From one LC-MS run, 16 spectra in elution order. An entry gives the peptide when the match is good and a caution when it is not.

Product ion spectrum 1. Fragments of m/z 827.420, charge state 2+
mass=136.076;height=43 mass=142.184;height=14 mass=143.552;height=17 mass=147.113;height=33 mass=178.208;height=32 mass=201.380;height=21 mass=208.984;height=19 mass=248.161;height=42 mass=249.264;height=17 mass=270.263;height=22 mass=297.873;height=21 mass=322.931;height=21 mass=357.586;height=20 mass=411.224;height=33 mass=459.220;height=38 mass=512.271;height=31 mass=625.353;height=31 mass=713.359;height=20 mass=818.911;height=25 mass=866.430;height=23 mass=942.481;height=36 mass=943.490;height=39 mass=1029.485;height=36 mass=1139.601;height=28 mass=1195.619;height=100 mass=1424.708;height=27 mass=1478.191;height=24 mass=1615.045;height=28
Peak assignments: 147.113: y_1 | 248.161: y_2 | 411.224: y_3 | 512.271: y_4 | 625.353: y_5 | 942.481: y_8 | 1195.619: y_11 | 459.220: b_4 | 1029.485: b_10 | 818.911: p-NH3 2+ | 136.076: immonium Y | 943.490: y_8 iso1
Suggested sequence: KTNN[+0.9840]GPVSTELTYTK (confidence 0.98)
Formula: C71H116N18O27
Monoisotopic mass: 1652.8257 Da
Protein's organism: Flavobacterium johnsoniae
Observed mass: 1652.825 Da

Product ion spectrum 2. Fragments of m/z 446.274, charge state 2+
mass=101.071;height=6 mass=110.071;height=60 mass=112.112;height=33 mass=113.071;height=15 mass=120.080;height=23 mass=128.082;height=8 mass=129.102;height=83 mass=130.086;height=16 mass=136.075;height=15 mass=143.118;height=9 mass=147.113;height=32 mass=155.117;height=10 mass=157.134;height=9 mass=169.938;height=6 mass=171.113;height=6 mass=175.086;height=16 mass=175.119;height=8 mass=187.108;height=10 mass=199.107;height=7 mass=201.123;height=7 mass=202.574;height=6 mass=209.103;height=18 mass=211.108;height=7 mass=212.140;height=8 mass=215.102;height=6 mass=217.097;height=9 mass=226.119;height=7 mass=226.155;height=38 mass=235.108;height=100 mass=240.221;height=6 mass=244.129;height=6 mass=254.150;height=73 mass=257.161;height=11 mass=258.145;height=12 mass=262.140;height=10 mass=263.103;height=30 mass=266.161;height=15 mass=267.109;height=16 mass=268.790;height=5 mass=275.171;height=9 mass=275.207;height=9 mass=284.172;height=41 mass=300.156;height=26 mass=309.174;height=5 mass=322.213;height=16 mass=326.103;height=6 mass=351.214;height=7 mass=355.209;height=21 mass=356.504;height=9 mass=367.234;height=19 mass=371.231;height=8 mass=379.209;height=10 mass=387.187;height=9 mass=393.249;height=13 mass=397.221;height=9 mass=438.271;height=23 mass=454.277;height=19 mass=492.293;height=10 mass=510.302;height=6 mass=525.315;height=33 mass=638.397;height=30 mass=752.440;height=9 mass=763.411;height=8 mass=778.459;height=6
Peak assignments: 147.113: y_1 | 284.172: y_2 | 355.209: y_3 | 454.277: y_4 | 525.315: y_5 | 638.397: y_6 | 752.440: y_7 | 254.150: b_2 | 367.234: b_3 | 438.271: b_4 | 129.102: y_1-H2O | 130.086: y_1-NH3 | 266.161: y_2-H2O | 112.112: a_1 | 226.155: a_2 | 379.209: AVAH internal | 110.071: immonium H
Suggested sequence: [+26.0157]-INLAVAHK (confidence 0.90)
Monoisotopic mass: 890.5338 Da
Protein's organism: Flavobacterium johnsoniae
Observed mass: 890.533 Da

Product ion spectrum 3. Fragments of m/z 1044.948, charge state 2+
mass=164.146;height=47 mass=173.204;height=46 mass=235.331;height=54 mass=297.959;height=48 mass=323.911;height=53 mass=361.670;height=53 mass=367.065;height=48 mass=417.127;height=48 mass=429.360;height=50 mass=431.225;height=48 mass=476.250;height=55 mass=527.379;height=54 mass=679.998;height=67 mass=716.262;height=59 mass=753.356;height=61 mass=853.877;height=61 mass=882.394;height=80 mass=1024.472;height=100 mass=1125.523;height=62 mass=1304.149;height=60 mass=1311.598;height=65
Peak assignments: 476.250: y_4 | 753.356: y_6 | 882.394: y_7 | 1024.472: y_9 | 1125.523: y_10 | 1311.598: y_11
Suggested sequence: FTDADNNWTAAEYNNTNK (confidence 0.90)
Formula: C89H125N25O34
Monoisotopic mass: 2087.8821 Da
Protein's organism: Flavobacterium johnsoniae
Observed mass: 2087.881 Da

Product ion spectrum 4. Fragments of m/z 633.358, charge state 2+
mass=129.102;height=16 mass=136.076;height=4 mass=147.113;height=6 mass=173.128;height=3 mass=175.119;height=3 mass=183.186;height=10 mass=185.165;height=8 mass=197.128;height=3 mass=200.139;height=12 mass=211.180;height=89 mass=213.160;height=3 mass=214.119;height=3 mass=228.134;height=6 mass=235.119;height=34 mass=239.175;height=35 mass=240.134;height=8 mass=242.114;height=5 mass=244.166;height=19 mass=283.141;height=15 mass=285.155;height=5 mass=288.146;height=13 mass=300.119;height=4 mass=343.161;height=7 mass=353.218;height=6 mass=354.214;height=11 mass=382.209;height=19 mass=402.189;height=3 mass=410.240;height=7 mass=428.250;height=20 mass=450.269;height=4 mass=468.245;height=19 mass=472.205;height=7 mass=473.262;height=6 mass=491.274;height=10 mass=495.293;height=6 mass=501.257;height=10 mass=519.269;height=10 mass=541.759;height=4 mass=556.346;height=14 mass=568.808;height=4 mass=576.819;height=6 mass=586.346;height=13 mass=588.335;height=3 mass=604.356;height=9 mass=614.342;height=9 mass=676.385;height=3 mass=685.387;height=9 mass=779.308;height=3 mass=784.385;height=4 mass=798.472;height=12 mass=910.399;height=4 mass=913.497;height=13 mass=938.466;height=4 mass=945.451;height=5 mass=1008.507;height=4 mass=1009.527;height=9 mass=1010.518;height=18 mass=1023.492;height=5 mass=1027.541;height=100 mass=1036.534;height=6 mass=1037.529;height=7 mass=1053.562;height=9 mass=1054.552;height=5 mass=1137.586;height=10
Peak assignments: 147.113: y_1 | 244.166: y_2 | 428.250: y_4 | 556.346: y_5 | 685.387: y_6 | 798.472: y_7 | 913.497: y_8 | 1027.541: y_9 | 239.175: b_2 | 353.218: b_3 | 468.245: b_4 | 129.102: y_1-H2O | 410.240: y_4-H2O | 1009.527: y_9-H2O | 1010.518: y_9-NH3 | 211.180: a_2 | 214.119: VN internal | 343.161: NDL internal | 472.205: NDLE internal
Suggested sequence: [+26.0157]-IVNDLEKPSPK (confidence 0.35)
Observed mass: 1264.701 Da

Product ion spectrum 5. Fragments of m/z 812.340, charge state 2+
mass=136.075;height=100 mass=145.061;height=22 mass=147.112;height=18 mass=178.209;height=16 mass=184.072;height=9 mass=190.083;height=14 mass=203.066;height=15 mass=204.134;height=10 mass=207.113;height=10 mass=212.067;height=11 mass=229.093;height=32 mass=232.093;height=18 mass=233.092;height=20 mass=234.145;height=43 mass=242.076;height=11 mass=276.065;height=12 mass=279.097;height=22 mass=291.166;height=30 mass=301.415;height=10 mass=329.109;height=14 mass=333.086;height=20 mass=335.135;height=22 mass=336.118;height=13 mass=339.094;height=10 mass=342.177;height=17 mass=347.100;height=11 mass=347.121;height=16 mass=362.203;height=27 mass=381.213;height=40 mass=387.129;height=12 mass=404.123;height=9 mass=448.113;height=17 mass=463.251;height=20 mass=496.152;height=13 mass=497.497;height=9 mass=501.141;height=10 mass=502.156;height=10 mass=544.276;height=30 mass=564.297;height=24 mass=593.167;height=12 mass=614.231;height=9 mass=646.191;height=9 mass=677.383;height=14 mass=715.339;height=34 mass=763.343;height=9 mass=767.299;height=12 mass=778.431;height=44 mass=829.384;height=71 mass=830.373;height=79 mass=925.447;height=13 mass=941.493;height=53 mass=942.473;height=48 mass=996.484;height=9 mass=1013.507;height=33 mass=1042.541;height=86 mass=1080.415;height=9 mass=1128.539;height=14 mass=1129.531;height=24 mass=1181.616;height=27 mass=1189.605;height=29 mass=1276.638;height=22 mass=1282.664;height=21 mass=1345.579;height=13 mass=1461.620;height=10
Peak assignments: 147.112: y_1 | 234.145: y_2 | 381.213: y_3 | 544.276: y_4 | 715.339: y_6 | 829.384: y_7 | 942.473: y_8 | 1013.507: y_9 | 1128.539: y_10 | 1345.579: y_12 | 279.097: b_2 | 336.118: b_3 | 496.152: b_4 | 1080.415: b_10 | 925.447: y_8-NH3 | 996.484: y_9-NH3 | 593.167: b_5-H2O | 333.086: N[+0.9840]GC[+57.0215] internal | 335.135: GNY internal | 347.100: C[+57.0215]DA internal | 404.123: GC[+57.0215]DA internal | 448.113: N[+0.9840]GC[+57.0215]D internal | 136.075: immonium Y
Suggested sequence: YN[+0.9840]GC[+57.0215]DAINGNYFSK (confidence 0.98)
Formula: C70H98N18O25S
Monoisotopic mass: 1622.6671 Da
Protein's organism: Flavobacterium johnsoniae
Observed mass: 1622.665 Da

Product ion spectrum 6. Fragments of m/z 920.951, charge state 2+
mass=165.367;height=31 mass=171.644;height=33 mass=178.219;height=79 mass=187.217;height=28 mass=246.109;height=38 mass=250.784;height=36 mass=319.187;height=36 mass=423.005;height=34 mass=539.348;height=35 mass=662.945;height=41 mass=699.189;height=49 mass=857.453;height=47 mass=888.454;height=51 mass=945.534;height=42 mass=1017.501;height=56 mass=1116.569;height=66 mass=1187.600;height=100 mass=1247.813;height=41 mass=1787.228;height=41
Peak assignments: 888.454: y_9 | 1017.501: y_10 | 1116.569: y_11 | 1187.600: y_12 | 246.109: b_3
Suggested sequence: STGMYLAVENNGTANGLK as its M+1 isotope (confidence 0.90)
Formula: C77H126N22O28S
Monoisotopic mass: 1838.8833 Da
Protein's organism: Flavobacterium johnsoniae
Observed mass: 1839.887 Da (M+1 peak)

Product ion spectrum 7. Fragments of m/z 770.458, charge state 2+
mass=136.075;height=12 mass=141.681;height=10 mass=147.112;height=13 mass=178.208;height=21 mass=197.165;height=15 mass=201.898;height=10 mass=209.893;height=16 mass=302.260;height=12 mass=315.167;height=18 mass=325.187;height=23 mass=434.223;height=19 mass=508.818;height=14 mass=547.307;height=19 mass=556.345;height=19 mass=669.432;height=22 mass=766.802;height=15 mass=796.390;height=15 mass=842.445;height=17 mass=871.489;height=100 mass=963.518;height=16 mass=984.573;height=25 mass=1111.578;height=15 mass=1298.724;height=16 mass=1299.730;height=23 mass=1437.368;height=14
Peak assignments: 147.112: y_1 | 434.223: y_4 | 547.307: y_5 | 871.489: y_8 | 984.573: y_9 | 1298.724: y_12 | 556.345: b_5 | 669.432: b_6 | 315.167: INS internal | 325.187: PVQ internal | 1299.730: y_12 iso1
Suggested sequence: KINSLIPVQIGTEK (confidence 0.90)
Formula: C69H122N18O21
Monoisotopic mass: 1538.9032 Da
Protein's organism: Flavobacterium johnsoniae
Observed mass: 1538.901 Da

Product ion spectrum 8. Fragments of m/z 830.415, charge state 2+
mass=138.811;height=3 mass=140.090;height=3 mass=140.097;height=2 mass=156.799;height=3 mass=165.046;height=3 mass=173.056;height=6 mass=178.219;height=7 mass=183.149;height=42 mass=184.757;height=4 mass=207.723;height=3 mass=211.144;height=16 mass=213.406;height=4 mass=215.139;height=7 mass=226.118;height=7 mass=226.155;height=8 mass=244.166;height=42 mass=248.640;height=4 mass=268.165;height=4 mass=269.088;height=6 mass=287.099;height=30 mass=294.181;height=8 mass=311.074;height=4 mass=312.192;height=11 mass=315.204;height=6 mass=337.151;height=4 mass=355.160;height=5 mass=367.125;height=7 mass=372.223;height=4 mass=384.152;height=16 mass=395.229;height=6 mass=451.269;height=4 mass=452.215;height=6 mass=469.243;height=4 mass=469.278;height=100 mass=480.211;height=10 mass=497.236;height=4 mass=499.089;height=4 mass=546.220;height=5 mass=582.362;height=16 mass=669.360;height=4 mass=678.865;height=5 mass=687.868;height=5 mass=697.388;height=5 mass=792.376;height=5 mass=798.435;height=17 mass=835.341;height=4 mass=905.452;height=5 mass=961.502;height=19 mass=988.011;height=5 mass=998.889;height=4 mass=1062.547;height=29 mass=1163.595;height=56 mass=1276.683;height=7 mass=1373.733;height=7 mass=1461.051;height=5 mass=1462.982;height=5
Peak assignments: 244.166: y_2 | 315.204: y_3 | 372.223: y_4 | 469.278: y_5 | 582.362: y_6 | 697.388: y_7 | 798.435: y_8 | 961.502: y_9 | 1062.547: y_10 | 1163.595: y_11 | 1276.683: y_12 | 1373.733: y_13 | 173.056: b_2 | 287.099: b_3 | 384.152: b_4 | 497.236: b_5 | 226.155: y_2-H2O | 269.088: b_3-H2O | 367.125: b_4-NH3 | 480.211: b_5-NH3 | 469.243: a_5 | 183.149: PI-CO internal | 211.144: PI internal | 215.139: IT internal | 226.118: PGA internal | 268.165: IPG internal | 294.181: PIT-H2O internal | 312.192: PIT internal
Suggested sequence: N[+0.9840]GNPITTYTDIPGAPK (confidence 0.90)
Formula: C73H114N18O26
Monoisotopic mass: 1658.8152 Da
Protein's organism: Flavobacterium johnsoniae
Observed mass: 1658.815 Da

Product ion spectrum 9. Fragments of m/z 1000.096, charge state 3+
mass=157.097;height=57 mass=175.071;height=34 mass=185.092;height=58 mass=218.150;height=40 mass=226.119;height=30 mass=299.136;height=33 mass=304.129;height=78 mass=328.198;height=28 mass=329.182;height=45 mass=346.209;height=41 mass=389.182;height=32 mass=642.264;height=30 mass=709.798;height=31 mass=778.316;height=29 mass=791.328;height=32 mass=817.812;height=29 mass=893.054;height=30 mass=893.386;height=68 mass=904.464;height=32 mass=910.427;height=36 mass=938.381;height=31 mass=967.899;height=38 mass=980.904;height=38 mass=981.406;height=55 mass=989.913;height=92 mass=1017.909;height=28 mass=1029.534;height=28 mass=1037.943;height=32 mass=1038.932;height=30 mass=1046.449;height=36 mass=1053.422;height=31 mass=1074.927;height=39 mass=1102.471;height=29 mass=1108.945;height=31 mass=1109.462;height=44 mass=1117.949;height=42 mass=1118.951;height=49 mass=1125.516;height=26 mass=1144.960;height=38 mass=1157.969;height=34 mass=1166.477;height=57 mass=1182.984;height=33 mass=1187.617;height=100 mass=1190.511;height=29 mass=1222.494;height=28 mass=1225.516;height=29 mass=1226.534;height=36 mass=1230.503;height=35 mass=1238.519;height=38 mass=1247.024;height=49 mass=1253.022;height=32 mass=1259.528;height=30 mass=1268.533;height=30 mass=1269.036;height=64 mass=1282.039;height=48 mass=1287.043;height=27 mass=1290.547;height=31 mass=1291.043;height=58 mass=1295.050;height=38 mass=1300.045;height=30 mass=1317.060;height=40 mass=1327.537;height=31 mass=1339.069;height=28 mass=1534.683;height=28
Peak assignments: no assignments
Suggested sequence: no confident match
Observed mass: 2997.266 Da

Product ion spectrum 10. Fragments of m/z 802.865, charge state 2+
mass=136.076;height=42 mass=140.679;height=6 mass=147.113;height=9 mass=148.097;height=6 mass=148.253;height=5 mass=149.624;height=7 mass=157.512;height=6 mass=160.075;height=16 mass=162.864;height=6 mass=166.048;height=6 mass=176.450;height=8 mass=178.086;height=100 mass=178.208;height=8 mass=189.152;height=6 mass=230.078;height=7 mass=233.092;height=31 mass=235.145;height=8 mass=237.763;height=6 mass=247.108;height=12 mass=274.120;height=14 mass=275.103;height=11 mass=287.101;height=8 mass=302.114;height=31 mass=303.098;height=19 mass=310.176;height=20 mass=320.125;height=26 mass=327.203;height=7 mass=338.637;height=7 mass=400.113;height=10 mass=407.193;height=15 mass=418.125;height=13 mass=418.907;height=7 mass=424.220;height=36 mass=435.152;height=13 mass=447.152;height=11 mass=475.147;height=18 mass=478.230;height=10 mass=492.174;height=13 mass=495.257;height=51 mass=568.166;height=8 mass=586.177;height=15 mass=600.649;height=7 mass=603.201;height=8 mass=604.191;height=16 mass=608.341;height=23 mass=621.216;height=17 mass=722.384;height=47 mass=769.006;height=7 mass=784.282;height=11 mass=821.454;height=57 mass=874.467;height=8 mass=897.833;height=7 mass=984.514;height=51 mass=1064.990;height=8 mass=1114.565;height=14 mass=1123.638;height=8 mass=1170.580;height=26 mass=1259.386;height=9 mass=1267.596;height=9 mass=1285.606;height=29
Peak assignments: 147.113: y_1 | 310.176: y_2 | 424.220: y_3 | 495.257: y_4 | 608.341: y_5 | 722.384: y_6 | 821.454: y_7 | 984.514: y_8 | 1170.580: y_10 | 1285.606: y_11 | 320.125: b_2 | 435.152: b_3 | 492.174: b_4 | 621.216: b_5 | 784.282: b_6 | 407.193: y_3-NH3 | 478.230: y_4-NH3 | 1267.596: y_11-H2O | 302.114: b_2-H2O | 303.098: b_2-NH3 | 418.125: b_3-NH3 | 475.147: b_4-NH3 | 603.201: b_5-H2O | 604.191: b_5-NH3 | 178.086: a_1 | 230.078: ND internal | 287.101: NDG internal | 327.203: VNI internal | 136.076: immonium Y
Suggested sequence: [+42.0106]-YNDGEYVNIANYK (confidence 0.55)
Observed mass: 1603.715 Da

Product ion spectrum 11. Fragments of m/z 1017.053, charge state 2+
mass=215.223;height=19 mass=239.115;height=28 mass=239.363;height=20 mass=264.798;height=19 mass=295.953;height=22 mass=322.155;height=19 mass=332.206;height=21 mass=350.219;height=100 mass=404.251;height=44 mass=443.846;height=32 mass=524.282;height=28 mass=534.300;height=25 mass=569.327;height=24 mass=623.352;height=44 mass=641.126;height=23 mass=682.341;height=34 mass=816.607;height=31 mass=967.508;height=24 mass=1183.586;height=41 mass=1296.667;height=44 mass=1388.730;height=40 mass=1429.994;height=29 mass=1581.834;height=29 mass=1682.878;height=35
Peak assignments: 404.251: y_4 | 682.341: y_6 | 967.508: y_9 | 1183.586: y_11 | 1296.667: y_12 | 1581.834: y_15 | 1682.878: y_16 | 350.219: b_3 | 623.352: b_6 | 332.206: b_3-H2O | 534.300: b_5-H2O | 239.115: HT internal
Suggested sequence: VIHTTAILSETIAYDLGSK as its M+1 isotope (confidence 0.90)
Formula: C91H150N22O30
Monoisotopic mass: 2031.0888 Da
Protein's organism: Flavobacterium johnsoniae
Observed mass: 2032.091 Da (M+1 peak)

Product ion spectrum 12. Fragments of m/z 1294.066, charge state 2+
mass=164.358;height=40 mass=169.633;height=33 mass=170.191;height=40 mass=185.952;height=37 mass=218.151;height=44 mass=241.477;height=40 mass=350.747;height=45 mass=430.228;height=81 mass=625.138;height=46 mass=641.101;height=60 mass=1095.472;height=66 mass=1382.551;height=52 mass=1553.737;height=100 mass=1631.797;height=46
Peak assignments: 218.151: y_2 | 430.228: y_4 | 1095.472: y_10 | 1553.737: y_14
Suggested sequence: GGTEYQM[+15.9949]YSPFTLFADAC[+57.0215]TPDAK as its M+1 isotope (confidence 0.60)
Observed mass: 2586.117 Da (M+1 peak)

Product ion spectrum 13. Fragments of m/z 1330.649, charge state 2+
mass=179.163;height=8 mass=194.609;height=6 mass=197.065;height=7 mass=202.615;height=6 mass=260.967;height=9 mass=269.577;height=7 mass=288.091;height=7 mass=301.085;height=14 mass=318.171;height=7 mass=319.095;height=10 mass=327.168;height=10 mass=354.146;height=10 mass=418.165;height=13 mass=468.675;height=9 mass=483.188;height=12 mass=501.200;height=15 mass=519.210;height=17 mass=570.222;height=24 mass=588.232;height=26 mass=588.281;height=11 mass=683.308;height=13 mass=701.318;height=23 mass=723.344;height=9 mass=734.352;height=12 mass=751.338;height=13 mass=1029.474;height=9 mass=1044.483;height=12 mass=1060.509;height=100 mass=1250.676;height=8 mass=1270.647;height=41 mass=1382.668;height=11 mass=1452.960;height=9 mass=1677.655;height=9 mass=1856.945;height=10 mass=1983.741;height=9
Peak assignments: 734.352: y_5 | 1060.509: y_8 | 1270.647: y_10 | 319.095: b_2 | 418.165: b_3 | 519.210: b_4 | 301.085: b_2-H2O | 501.200: b_4-H2O | 588.232: b_5-H2O | 701.318: b_6-H2O | 327.168: PTQ internal | 588.281: PTQFN internal | 751.338: PTQFNY internal
Suggested sequence: [+42.0106]-EM[+15.9949]VTSLLNTSQQPIPTQFNYYK (confidence 0.40)
Observed mass: 2659.283 Da

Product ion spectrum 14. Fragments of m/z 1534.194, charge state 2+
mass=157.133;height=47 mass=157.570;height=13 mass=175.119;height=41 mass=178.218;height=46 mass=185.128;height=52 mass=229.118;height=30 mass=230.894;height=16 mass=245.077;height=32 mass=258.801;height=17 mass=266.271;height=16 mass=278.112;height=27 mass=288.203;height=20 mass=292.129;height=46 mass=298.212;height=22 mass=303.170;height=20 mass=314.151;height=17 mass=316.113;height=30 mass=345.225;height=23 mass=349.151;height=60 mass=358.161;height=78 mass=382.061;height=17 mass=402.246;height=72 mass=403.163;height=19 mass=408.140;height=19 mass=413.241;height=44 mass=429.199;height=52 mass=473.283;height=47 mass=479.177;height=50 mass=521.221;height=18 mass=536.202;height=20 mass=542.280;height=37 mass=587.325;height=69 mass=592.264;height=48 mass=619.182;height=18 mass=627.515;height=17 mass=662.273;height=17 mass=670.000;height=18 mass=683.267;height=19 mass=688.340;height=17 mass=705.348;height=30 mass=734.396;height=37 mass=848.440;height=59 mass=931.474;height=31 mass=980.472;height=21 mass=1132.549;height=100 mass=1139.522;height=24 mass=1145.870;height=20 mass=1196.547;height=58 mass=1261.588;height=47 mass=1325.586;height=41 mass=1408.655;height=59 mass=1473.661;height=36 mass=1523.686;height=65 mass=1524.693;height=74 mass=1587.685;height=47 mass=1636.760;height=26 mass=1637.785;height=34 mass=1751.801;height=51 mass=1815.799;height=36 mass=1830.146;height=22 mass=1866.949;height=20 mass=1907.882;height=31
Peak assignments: 175.119: y_1 | 288.203: y_2 | 345.225: y_3 | 402.246: y_4 | 473.283: y_5 | 587.325: y_6 | 734.396: y_7 | 848.440: y_8 | 1139.522: y_11 | 1196.547: y_12 | 1325.586: y_13 | 1587.685: y_15 | 1815.799: y_17 | 185.128: b_2 | 298.212: b_3 | 413.241: b_4 | 542.280: b_5 | 705.348: b_6 | 980.472: b_8 | 931.474: y_9-CH4SO | 1132.549: y_12-CH4SO | 1261.588: y_13-CH4SO | 1408.655: y_14-CH4SO | 1523.686: y_15-CH4SO | 1751.801: y_17-CH4SO | 1907.882: y_19-CH4SO | 157.133: a_2 | 1524.693: p-H2O 2+ | 229.118: ID internal | 245.077: DE internal | 292.129: YQ internal | 358.161: IDE internal | 408.140: DEY internal | 521.221: IDEY internal | 536.202: DEYQ internal
Suggested sequence: AIIDEYQFDGVDIDFEGGSM[+15.9949]NFNAGGLR as its M+1 isotope (confidence 0.99)
Formula: C134H196N34O47S
Monoisotopic mass: 3065.3713 Da
Protein's organism: Flavobacterium johnsoniae
Observed mass: 3066.373 Da (M+1 peak)

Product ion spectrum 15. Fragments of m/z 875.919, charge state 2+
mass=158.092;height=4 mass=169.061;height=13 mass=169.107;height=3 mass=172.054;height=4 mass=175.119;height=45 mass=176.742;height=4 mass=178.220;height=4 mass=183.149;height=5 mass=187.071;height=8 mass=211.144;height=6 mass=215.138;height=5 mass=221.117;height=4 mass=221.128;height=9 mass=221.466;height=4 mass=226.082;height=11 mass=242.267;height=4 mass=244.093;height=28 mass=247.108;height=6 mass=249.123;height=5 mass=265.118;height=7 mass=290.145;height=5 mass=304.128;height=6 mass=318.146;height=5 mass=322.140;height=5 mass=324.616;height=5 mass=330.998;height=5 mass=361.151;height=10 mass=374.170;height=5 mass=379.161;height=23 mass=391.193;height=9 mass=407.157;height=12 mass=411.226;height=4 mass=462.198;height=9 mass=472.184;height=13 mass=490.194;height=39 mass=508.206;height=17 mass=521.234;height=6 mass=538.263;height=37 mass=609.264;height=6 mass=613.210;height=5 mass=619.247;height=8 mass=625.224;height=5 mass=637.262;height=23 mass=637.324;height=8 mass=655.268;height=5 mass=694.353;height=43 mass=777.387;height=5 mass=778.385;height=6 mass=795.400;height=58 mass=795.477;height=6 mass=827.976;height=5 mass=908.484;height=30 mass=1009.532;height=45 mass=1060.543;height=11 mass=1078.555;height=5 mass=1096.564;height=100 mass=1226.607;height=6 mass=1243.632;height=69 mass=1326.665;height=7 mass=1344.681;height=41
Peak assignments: 175.119: y_1 | 290.145: y_2 | 391.193: y_3 | 538.263: y_4 | 694.353: y_6 | 795.400: y_7 | 908.484: y_8 | 1009.532: y_9 | 1096.564: y_10 | 1243.632: y_11 | 1344.681: y_12 | 187.071: b_2 | 244.093: b_3 | 407.157: b_4 | 508.206: b_5 | 655.268: b_6 | 158.092: y_1-NH3 | 374.170: y_3-NH3 | 521.234: y_4-NH3 | 777.387: y_7-H2O | 1078.555: y_10-H2O | 1226.607: y_11-NH3 | 1326.665: y_12-H2O | 169.061: b_2-H2O | 226.082: b_3-H2O | 490.194: b_5-H2O | 637.262: b_6-H2O | 379.161: a_4 | 215.138: TL internal | 221.128: TF-CO internal | 247.108: YT-H2O internal | 249.123: TF internal | 265.118: YT internal | 304.128: GYT-H2O internal | 322.140: GYT internal
Suggested sequence: [+42.0106]-SGGYTFSTLTGVFTDR (confidence 0.90)
Formula: C78H115N19O27
Monoisotopic mass: 1749.8210 Da
Protein's organism: Flavobacterium johnsoniae
Observed mass: 1749.823 Da

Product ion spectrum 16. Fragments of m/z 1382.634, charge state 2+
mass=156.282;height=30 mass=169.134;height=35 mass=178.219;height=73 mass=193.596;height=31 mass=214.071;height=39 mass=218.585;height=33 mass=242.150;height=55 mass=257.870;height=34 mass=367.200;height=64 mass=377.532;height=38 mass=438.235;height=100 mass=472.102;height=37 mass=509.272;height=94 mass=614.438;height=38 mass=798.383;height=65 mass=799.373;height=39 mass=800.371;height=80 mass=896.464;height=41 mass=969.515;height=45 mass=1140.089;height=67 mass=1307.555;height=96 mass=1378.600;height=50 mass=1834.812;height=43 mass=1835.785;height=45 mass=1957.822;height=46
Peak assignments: 367.200: y_3 | 438.235: y_4 | 509.272: y_5 | 798.383: y_7 | 1307.555: y_11 | 1378.600: y_12 | 1834.812: y_17 | 242.150: b_3 | 799.373: b_9-H2O | 800.371: b_9-NH3
Suggested sequence: LGAAGQGDFLAQADAAGMMW[+3.9949]SW[+15.9949]AAGYK (confidence 0.35)
Observed mass: 2763.253 Da

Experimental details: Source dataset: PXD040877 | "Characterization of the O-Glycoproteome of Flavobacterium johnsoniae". Species sampled: Flavobacterium johnsoniae UW101. Sample conditions: strain: UW101; extract: SDS-PAGE gel bands, trypsin digest. Proteins were digested with trypsin. Acquisition instrument: Orbitrap Fusion Lumos.